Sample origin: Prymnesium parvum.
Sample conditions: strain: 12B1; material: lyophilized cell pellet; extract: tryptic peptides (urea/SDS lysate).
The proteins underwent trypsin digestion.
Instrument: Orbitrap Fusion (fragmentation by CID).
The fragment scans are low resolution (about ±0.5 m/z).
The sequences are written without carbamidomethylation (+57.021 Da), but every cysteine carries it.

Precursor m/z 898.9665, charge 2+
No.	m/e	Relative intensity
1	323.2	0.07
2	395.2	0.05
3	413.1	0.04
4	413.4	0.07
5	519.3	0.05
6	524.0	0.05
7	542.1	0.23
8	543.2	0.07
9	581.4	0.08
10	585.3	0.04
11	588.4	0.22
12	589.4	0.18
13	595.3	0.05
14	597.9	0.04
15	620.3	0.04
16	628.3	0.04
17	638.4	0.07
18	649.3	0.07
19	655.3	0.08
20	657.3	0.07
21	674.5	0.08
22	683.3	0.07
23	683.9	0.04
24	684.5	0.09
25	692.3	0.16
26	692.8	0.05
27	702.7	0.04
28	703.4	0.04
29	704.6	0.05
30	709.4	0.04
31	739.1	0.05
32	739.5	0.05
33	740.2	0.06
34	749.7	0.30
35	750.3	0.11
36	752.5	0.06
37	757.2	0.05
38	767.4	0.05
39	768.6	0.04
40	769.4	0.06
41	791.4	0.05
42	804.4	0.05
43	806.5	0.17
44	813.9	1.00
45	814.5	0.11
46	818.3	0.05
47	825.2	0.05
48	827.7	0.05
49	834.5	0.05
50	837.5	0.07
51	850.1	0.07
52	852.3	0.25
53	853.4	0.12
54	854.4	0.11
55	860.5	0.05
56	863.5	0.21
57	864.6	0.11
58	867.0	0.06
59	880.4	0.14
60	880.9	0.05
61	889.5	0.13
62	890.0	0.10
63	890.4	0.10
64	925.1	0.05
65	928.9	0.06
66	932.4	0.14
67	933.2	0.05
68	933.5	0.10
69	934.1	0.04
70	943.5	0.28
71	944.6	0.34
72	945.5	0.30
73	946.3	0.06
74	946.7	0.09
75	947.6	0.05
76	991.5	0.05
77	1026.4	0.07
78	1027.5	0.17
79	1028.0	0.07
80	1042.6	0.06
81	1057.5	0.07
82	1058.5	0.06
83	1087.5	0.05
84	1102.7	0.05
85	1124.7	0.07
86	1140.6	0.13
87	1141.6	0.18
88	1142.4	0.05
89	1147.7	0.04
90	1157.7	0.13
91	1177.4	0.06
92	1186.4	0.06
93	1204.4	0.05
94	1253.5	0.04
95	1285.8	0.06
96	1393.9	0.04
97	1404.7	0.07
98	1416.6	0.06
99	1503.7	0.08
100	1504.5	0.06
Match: AVPLMQDVHGEQVVFK
Reliability: firm
Chemical formula: C81H129N21O23S
Calculated monoisotopic mass: 1795.9291 Da
Precursor mass error: -5.9 ppm
Protein: Pyruvate phosphate dikinase AMP/ATP-binding domain-containing protein (AB1Y20_016563, A0AB34IA73)
Precursor neutral mass: 1795.918 Da
Order not shown by the fragments: P3-Q6, G10-V13, F15-K16
Peak identities:
| m/z | ion |
|---|---|
| 813.9 | y14++ |
| 943.5 | y8+ |
| 863.5 | y15++ |
| 806.5 | y7+ |
| 1157.7 | y10+ |
| 1140.6 | y10-NH3+ |
| 890.0 | precursor-H2O++ |
| 1503.7 | b14+ |
| 1404.7 | b13+ |
| 837.5 | b8-NH3+ |
| 1504.5 | b14+ isotope |
| 1042.6 | y9+ |
| 991.5 | b9+ |